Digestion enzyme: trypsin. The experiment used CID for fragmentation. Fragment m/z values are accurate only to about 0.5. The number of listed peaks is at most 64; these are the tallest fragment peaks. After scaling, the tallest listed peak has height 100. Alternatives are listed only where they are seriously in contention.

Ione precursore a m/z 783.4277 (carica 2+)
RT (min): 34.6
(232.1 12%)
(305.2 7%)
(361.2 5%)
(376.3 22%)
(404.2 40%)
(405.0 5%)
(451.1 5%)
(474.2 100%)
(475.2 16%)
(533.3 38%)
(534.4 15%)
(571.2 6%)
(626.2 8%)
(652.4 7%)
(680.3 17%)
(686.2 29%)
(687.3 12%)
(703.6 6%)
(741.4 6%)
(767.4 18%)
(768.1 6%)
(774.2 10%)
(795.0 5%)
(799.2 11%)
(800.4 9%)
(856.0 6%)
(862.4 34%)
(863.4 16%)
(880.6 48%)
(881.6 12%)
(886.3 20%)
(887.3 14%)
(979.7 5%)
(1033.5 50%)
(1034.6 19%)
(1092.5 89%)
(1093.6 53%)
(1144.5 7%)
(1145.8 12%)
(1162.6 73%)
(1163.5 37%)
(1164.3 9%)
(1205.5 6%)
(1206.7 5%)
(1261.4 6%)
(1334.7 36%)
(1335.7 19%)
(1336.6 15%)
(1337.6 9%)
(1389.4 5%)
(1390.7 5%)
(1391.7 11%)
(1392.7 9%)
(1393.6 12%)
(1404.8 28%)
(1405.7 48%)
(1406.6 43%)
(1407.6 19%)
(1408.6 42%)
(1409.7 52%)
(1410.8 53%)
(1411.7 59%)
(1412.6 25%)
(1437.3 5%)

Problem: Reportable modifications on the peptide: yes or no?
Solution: Yes. Modification list: an iTRAQ 8-plex tag on the N-terminus.

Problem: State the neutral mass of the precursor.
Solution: Taking the proton mass 1.00728 off the m/z and then multiplying by 2 gives 1564.841 Da.

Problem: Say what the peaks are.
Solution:
y2 +GR: 232.1
y3 +E: 361.2
y4 +L: 474.2
y6 +PD: 686.2
y7 +L: 799.2
y8 +S: 886.3
y9 +F: 1033.5
y10 +E: 1162.6
b1 +(itraq8)-V: 404.2
b2 +E: 533.3
b3 +F: 680.3
b4 +S: 767.4
b5 +L: 880.6
b7 +PD: 1092.5
b8 +L: 1205.5
b9 +E: 1334.7
b10 +G: 1391.7
y5-18: 571.2
y10-18: 1144.5
b5-18: 862.4
a1: 376.3
a3: 652.4
precursor-18^2: 774.2
b1 M+1: 405.0
y4 M+1: 475.2
b2 M+1: 534.4
y6 M+1: 687.3
b5-18 M+1: 863.4
b5 M+1: 881.6
y8 M+1: 887.3
y9 M+1: 1034.6
b7 M+1: 1093.6
y10 M+1: 1163.5
b9 M+1: 1335.7
b10 M+1: 1392.7

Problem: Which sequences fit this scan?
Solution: (itraq8)-VEFSLPDLEGR
Probability correct: 0.99

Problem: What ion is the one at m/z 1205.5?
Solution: For m/z 1205.5, the assignment is b8: the first 8 residues (VEFSLPDL), charge 1+.

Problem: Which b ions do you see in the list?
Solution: b1, b2, b3, b4, b5, b7, b8, b9 and b10.

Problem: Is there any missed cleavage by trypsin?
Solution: It has none.